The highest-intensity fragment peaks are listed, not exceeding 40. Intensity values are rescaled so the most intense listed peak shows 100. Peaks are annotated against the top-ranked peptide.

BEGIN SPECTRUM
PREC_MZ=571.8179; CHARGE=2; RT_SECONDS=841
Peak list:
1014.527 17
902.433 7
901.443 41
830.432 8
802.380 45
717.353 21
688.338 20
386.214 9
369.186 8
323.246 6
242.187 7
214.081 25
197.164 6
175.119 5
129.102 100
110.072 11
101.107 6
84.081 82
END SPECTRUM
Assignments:
mz,ion
84.081,imm. K-NH3
802.380,y8
901.443,y9
688.338,y7
1014.527,y10
386.214,y4
369.186,y4-NH3
242.187,b2
101.107,a1
323.246,b3-H2O
175.119,y1
ID: KLVNSTNPGGR
Estimated confidence: secure
PTMs: none
Elemental formula: C47H83N17O16
Error: +0.8 ppm
Explained intensity: 58%
Protein match: Upf1 domain-containing protein (DPMN_112561, A0A9D4KFW3)
Measured neutral mass: 1141.621 Da
Residues whose order the peaks leave open: S5-N7, P8-G10

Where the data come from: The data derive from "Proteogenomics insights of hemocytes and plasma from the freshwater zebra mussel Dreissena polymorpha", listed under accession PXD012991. The sample is from Dreissena polymorpha. Enzymatic digestion was performed using trypsin. Note that the instrument was Q Exactive.